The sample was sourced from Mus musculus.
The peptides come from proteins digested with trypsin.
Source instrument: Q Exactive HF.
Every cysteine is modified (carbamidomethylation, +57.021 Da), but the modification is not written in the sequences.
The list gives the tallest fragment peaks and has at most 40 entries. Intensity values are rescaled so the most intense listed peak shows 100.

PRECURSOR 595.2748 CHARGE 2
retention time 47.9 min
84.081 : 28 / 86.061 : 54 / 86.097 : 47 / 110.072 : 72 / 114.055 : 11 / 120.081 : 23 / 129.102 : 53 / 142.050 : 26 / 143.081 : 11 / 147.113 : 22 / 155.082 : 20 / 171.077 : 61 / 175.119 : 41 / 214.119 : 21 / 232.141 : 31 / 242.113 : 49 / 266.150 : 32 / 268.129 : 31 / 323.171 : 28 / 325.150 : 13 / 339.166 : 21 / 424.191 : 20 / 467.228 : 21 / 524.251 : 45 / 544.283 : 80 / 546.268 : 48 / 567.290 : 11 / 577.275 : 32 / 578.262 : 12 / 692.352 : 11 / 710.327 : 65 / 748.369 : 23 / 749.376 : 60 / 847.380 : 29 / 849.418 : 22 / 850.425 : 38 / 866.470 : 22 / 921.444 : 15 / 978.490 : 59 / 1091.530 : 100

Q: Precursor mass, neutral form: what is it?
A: 1188.535 Da [(m/z − 1.00728) × 2].

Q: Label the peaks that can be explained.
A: y1 (175.119); y2 (232.141); y4 (524.251); y5 (710.327); y6 (847.380); y6^2+ (424.191); b2 (214.119); b3-H2O (325.150); imm. H (110.072)

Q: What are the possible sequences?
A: VNEHWYEGR, probability 99%

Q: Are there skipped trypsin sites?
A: None.

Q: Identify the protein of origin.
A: Vinexin (Sorbs3, Q9R1Z8), residues 551 to 559.

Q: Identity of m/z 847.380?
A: The annotation at m/z 847.380 is y6, which stands for the last 6 residues (HWYEGR), charge 1+.